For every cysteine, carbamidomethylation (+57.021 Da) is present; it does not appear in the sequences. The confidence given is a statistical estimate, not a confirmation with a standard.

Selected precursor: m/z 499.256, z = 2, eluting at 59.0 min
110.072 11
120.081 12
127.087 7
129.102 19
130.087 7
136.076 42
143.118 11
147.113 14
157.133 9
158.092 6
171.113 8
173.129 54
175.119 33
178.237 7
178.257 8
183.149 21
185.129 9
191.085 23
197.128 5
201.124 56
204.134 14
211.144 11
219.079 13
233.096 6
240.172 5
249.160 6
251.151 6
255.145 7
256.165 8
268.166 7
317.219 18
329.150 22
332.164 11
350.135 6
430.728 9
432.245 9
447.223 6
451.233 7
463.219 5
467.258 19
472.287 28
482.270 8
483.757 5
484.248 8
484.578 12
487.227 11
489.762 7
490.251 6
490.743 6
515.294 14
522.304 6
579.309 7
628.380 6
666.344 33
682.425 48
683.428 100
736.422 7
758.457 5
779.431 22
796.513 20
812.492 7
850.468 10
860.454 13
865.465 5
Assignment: M(ox)ALSFDLGK - high, 99%
Molecular formula: C44H72N10O14S
Matched intensity: 27%
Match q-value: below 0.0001
Organism: Moorella thermoacetica
Residues whose order the peaks leave open: none
Annotated peaks: 120.08 = imm F, 129.10 = y1-H2O, 130.09 = y1-NH3, 147.11 = y1, 191.09 = a2, 204.13 = y2, 219.08 = b2, 268.17 = b3-CH4SO, 317.22 = y3, 332.16 = b3, 350.14 = internal-SFD, 432.25 = y4, 463.22 = internal-LSFD, 467.26 = parent-CH4SO²⁺, 490.25 = parent-H2O²⁺, 490.74 = parent-NH3²⁺, 579.31 = y5, 666.34 = y6, 779.43 = y7, 850.47 = y8

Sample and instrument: The origin of the sample is Moorella thermoacetica ATCC 39073. Recorded for this sample: strain: ATCC 39073. Digest: trypsin. Tandem mass spectra were obtained on Orbitrap Fusion Lumos by means of HCD fragmentation.